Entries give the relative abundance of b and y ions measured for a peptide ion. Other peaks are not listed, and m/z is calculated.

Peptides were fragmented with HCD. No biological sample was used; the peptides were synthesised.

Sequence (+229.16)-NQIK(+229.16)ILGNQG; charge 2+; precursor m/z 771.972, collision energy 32
<pre>
[204.098:6] = y(2)
[318.141:3] = y(3)
[344.213:20] = b(1)
[472.272:22] = b(2)
[488.246:6] = y(5)
[528.352:70] = b(5) 2+
[584.895:100] = b(6) 2+
[601.330:3] = y(6)
[613.405:29] = b(7) 2+
[670.427:71] = b(8) 2+
[734.456:64] = b(9) 2+
[942.614:20] = b(4)
[958.588:31] = y(7)
[1055.698:18] = b(5)
[1071.672:18] = y(8)
[1168.782:11] = b(6)
[1199.731:16] = y(9)
[1225.803:9] = b(7)
[1339.846:8] = b(8)
</pre>

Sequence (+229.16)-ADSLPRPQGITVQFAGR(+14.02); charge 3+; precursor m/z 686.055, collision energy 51
<pre>
[189.135:40] = y(1)
[246.156:12] = y(2)
[301.207:19] = b(1)
[317.193:9] = y(3)
[416.234:100] = b(2)
[435.256:2] = b(6) 2+
[464.262:10] = y(4)
[503.266:90] = b(3)
[547.811:1] = b(8) 2+
[576.322:12] = b(9) 2+
[592.320:9] = y(5)
[616.350:35] = b(4)
[632.864:4] = b(10) 2+
[683.388:7] = b(11) 2+
[691.389:7] = y(6)
[713.403:3] = b(5)
[792.436:6] = y(7)
[905.520:2] = y(8)
[962.542:9] = y(9)
[1090.600:5] = y(10)
[1094.616:1] = b(8)
[1187.653:11] = y(11)
</pre>

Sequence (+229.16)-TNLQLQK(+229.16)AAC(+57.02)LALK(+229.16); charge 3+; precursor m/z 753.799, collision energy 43
<pre>
[331.218:31] = b(1)
[376.276:100] = y(1)
[417.259:12] = y(5) 2+
[445.261:51] = b(2)
[489.360:45] = y(2)
[558.345:39] = b(3)
[560.397:34] = y(3)
[642.906:25] = b(7) 2+
[666.926:7] = y(8) 2+
[673.481:15] = y(4)
[678.424:28] = b(8) 2+
[686.403:63] = b(4)
[713.943:10] = b(9) 2+
[730.955:8] = y(9) 2+
[787.497:7] = y(10) 2+
[793.958:19] = b(10) 2+
[799.488:24] = b(5)
[833.512:17] = y(5)
[850.500:8] = b(11) 2+
[851.526:6] = y(11) 2+
[886.019:11] = b(12) 2+
[904.549:20] = y(6)
[927.546:22] = b(6)
[975.586:19] = y(7)
</pre>

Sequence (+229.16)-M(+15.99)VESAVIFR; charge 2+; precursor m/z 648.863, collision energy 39
<pre>
[175.119:100] = y(1)
[322.187:19] = y(2)
[377.206:10] = b(1)
[411.229:1] = y(7) 2+
[435.271:12] = y(3)
[476.274:4] = b(2)
[534.340:6] = y(4)
[605.377:18] = y(5)
[692.409:36] = y(6)
[763.386:18] = b(5)
[821.452:19] = y(7)
[862.454:8] = b(6)
[920.520:30] = y(8)
[975.538:6] = b(7)
</pre>

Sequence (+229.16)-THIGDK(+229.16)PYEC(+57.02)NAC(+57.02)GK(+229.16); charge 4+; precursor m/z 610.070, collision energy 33
<pre>
[217.152:2] = y(2) 2+
[234.642:4] = b(2) 2+
[291.184:4] = b(3) 2+
[297.168:23] = y(3) 2+
[319.695:4] = b(4) 2+
[331.218:3] = b(1)
[332.686:4] = y(4) 2+
[370.894:20] = b(6) 3+
[376.276:14] = y(1)
[377.208:13] = b(5) 2+
[403.245:7] = b(7) 3+
[433.297:100] = y(2)
[457.599:13] = b(8) 3+
[468.277:23] = b(2)
[469.723:1] = y(6) 2+
[500.613:32] = b(9) 3+
[553.957:23] = b(10) 3+
[555.837:60] = b(6) 2+
[581.361:3] = b(3)
[591.971:35] = b(11) 3+
[593.328:55] = y(3)
[604.364:1] = b(7) 2+
[615.650:28] = b(12) 3+
[664.365:11] = y(4)
[685.895:7] = b(8) 2+
[750.417:13] = b(9) 2+
[753.409:5] = b(5)
[778.408:3] = y(5)
[830.432:4] = b(10) 2+
[887.453:9] = b(11) 2+
[922.972:6] = b(12) 2+
[928.955:1] = y(12) 2+
[938.439:1] = y(6)
</pre>

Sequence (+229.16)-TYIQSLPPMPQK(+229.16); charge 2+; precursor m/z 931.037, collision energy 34
<pre>
[331.218:12] = b(1)
[376.276:16] = y(1)
[463.770:8] = y(6) 2+
[494.281:16] = b(2)
[601.387:42] = y(3)
[607.365:16] = b(3)
[732.428:4] = y(4)
[735.424:20] = b(4)
[822.456:38] = b(5)
[829.480:12] = y(5)
[926.533:100] = y(6)
[935.540:38] = b(6)
[1039.617:6] = y(7)
[1126.649:5] = y(8)
[1254.708:3] = y(9)
[1260.686:4] = b(9)
</pre>